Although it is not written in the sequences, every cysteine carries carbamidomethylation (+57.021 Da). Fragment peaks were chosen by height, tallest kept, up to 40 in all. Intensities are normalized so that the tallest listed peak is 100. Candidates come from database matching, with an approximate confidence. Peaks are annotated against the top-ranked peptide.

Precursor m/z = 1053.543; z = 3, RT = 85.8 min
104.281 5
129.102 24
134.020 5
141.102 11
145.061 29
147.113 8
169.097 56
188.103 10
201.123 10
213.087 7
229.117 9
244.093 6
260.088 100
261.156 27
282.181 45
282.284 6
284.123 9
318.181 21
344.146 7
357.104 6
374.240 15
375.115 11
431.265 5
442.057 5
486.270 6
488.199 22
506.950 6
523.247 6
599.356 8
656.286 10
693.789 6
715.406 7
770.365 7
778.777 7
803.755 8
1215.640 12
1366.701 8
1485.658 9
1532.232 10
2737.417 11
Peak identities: 147.113 (y1 +K); 261.156 (y2 +N); 374.240 (y3 +L); 715.406 (y6 +NNI); 1215.640 (y11); 145.061 (b2 +SG); 260.088 (b3 +D); 488.199 (b5 +LD); 656.286 (b7 +PA); 129.102 (y1-H2O); 282.181 (PAI internal); 284.123 (DPA internal); 318.181 (IGF internal); 344.146 (DLD internal); 431.265 (IIGF internal); 599.356 (PAIIGF internal)
Peptide: SGDLDPAIIGFIMNEEKISADQVNNILNK
Est. probability: 90%
Modified residues: none
Formula: C137H224N36O47S
Cleavages seen: 9 of 28
Protein match: Acetate kinase (ackA, A0A0B7H073)
Position in protein: 241-269
Observed mass: 3157.607 Da
Residues the ladder does not order: S1-G2, L4-D5, P6-A7, I8-I18, S19-V23, N24-I26

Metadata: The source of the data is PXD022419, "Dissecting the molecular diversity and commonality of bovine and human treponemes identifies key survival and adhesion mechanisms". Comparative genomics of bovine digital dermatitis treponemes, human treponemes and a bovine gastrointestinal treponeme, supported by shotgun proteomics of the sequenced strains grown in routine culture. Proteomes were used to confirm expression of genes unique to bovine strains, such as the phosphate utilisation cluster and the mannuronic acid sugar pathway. Conditions of this sample: material: cell pellet. Enzyme used for proteolysis: trypsin. The mass spectrometer used for acquisition was Q Exactive.